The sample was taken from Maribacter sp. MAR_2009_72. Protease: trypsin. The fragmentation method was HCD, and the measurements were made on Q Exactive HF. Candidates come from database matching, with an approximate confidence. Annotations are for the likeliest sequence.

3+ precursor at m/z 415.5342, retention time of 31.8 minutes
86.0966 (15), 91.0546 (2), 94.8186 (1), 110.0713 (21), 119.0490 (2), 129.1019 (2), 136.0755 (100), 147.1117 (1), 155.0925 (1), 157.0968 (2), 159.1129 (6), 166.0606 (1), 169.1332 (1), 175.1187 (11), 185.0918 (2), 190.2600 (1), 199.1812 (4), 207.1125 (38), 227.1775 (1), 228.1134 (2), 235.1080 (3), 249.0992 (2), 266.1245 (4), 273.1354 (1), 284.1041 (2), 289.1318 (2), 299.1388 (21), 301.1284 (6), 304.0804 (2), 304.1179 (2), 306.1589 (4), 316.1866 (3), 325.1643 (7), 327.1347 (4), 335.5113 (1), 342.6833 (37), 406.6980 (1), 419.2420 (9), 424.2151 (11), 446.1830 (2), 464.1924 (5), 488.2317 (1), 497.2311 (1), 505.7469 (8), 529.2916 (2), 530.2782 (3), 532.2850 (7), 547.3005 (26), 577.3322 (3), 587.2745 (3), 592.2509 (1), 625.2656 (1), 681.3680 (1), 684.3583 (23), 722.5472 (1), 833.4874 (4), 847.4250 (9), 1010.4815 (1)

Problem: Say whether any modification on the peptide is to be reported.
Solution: Modifications to report: none.

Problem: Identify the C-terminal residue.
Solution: It is arginine (R).

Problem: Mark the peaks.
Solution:
86.10 → Imm-L/I
110.07 → Imm-H
136.08 → Imm-Y
175.12 → y(1)+
207.11 → a(2)+
235.11 → b(2)+
266.12 → internal HQ
273.14 → internal YH-CO
289.13 → y(2)-NH3+
299.14 → internal YY-CO
301.13 → internal YH
306.16 → y(2)+
327.13 → internal YY
342.68 → y(5)++
419.24 → y(3)+
424.22 → y(6)++
464.19 → internal YYH
497.23 → y(7)-NH3++
505.75 → y(7)++
529.29 → y(4)-H2O+
530.28 → y(4)-NH3+
547.30 → y(4)+
587.27 → y(8)++
592.25 → internal YYHQ
684.36 → y(5)+
847.43 → y(6)+
1010.48 → y(7)+

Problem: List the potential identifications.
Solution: {"AYYYHQLMR": "99%"}

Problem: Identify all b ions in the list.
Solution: b2.

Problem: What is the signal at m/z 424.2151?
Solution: Identity of m/z 424.2151: y(6)++ - the last 6 residues (YHQLMR), charge 2+.

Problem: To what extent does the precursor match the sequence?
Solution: Theoretical m/z 415.5342; mass error 0.0 ppm.